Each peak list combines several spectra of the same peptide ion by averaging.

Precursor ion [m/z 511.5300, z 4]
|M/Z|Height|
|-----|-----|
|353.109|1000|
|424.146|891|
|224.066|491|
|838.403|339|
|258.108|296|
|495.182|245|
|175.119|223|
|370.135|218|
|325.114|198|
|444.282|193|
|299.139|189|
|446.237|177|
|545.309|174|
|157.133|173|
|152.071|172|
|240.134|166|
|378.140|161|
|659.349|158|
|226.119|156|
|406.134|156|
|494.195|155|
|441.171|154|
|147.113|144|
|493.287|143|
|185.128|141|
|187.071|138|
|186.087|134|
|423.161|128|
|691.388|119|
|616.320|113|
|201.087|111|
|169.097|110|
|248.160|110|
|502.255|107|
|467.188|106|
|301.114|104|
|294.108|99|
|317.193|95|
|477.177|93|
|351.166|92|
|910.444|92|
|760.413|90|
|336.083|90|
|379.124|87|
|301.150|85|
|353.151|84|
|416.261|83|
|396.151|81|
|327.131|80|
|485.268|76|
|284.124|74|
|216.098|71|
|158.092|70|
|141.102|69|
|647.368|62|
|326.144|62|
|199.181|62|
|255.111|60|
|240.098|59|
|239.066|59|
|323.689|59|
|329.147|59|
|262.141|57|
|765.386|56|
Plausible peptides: {"APRPAPTPQAPAQNTTPVTK": 0.90}
Mods: none
Monoisotopic mass: 2042.0909 Da
Intensity explained: 11%
Backbone bonds with an ion: 8 of 19
Residues whose order the peaks leave open: A1-P2, R3-A5, P6-T7, P8-Q13, P17-V18
Ion assignments: 444.282 y4+; 147.113 y1+; 493.287 b5+; 691.388 b7+; 169.097 b2+; 248.160 y2+; 760.413 y7+; 485.268 b10-H2O++; 141.102 a2+; 323.689 y6++

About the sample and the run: The biological material was derived from Escherichia coli. The spectra were recorded with HCD fragmentation.